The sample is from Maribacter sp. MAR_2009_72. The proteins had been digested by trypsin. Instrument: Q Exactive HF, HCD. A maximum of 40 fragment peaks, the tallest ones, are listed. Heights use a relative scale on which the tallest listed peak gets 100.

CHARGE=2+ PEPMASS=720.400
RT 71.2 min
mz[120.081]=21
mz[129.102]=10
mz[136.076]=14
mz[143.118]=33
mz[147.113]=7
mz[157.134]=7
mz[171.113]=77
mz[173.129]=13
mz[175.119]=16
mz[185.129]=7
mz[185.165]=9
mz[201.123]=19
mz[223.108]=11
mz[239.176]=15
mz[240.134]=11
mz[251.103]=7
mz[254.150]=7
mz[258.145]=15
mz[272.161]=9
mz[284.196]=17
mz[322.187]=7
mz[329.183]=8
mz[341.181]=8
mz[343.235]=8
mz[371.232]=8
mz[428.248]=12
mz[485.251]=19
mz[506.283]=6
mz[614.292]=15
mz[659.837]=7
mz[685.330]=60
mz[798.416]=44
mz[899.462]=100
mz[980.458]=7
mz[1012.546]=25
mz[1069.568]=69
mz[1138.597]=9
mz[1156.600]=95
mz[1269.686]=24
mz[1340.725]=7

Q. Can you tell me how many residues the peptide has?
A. Number of residues: 13.

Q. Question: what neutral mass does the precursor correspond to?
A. It comes to 1438.785 Da, via (m/z − 1.00728) × 2.

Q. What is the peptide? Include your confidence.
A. VALSGLTIAEYFR (prob. 99%)

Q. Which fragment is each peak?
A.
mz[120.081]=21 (immonium F)
mz[129.102]=10 (unassigned)
mz[136.076]=14 (immonium Y)
mz[143.118]=33 (a(2))
mz[147.113]=7 (unassigned)
mz[157.134]=7 (internal-AL-CO)
mz[171.113]=77 (b(2))
mz[173.129]=13 (internal-LS-CO)
mz[175.119]=16 (y(1))
mz[185.129]=7 (internal-AL)
mz[185.165]=9 (unassigned)
mz[201.123]=19 (internal-LS)
mz[223.108]=11 (unassigned)
mz[239.176]=15 (unassigned)
mz[240.134]=11 (internal-LSG-H2O)
mz[251.103]=7 (unassigned)
mz[254.150]=7 (internal-ALS-H2O)
mz[258.145]=15 (internal-LSG)
mz[272.161]=9 (internal-ALS)
mz[284.196]=17 (b(3))
mz[322.187]=7 (y(2))
mz[329.183]=8 (internal-ALSG)
mz[341.181]=8 (unassigned)
mz[343.235]=8 (a(4))
mz[371.232]=8 (b(4))
mz[428.248]=12 (b(5))
mz[485.251]=19 (y(3))
mz[506.283]=6 (unassigned)
mz[614.292]=15 (y(4))
mz[659.837]=7 (unassigned)
mz[685.330]=60 (y(5))
mz[798.416]=44 (y(6))
mz[899.462]=100 (y(7))
mz[980.458]=7 (unassigned)
mz[1012.546]=25 (y(8))
mz[1069.568]=69 (y(9))
mz[1138.597]=9 (y(10)-H2O)
mz[1156.600]=95 (y(10))
mz[1269.686]=24 (y(11))
mz[1340.725]=7 (y(12))

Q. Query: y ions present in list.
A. y1, y2, y3, y4, y5, y6, y7, y8, y9, y10, y11 and y12.

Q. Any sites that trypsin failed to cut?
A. Zero missed sites.

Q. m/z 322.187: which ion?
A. The ion y(2) accounts for m/z 322.187: the last 2 residues (FR), charge 1+.

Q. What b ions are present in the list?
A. b2, b3, b4 and b5.